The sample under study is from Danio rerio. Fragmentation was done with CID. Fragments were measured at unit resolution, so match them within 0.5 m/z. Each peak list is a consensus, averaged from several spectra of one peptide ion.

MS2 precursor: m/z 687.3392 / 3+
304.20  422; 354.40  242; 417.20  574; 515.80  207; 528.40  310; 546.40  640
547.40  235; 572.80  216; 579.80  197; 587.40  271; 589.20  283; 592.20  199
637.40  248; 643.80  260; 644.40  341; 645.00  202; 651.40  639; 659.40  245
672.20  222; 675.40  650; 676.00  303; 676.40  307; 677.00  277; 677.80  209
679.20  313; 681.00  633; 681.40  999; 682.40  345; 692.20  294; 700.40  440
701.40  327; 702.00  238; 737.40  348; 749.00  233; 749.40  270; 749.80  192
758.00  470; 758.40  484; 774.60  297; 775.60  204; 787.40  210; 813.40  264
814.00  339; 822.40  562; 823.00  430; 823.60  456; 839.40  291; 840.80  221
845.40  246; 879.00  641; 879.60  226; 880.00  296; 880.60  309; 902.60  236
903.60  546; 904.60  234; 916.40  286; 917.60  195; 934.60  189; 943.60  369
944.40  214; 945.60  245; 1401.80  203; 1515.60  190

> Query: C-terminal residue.
It is arginine (R).

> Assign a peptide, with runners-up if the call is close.
ELESQLSELQEDLELER
Conf.: 99%

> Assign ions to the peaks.
| m/z | ion |
|---|---|
| 304.20 | y2 |
| 417.20 | y3 |
| 546.40 | y4 |
| 547.40 | y4 iso1 |
| 572.80 | y9²⁺ |
| 587.40 | b5 |
| 637.40 | y10²⁺ |
| 643.80 | b11²⁺ |
| 659.40 | y5 |
| 681.00 | y11²⁺ |
| 700.40 | b6 |
| 737.40 | y12²⁺ |
| 749.00 | b13-H2O²⁺ |
| 758.00 | b13²⁺ |
| 774.60 | y6 |
| 787.40 | b7 |
| 813.40 | b14-H2O²⁺ |
| 822.40 | b14²⁺ |
| 845.40 | y14²⁺ |
| 879.00 | b15²⁺ |
| 903.60 | y7 |
| 904.60 | y7 iso1 |
| 916.40 | b8 |
| 917.60 | b8 iso1 |
| 934.60 | b16-H2O²⁺ |
| 943.60 | b16²⁺ |
| 1401.80 | b12 |

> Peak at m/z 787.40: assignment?
m/z 787.40 represents b7, namely the first 7 residues (ELESQLS), charge 1+.

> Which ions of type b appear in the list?
b5, b6, b7, b8, b11, b12, b13, b14, b15 and b16.

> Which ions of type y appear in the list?
y2, y3, y4, y5, y6, y7, y9, y10, y11, y12 and y14.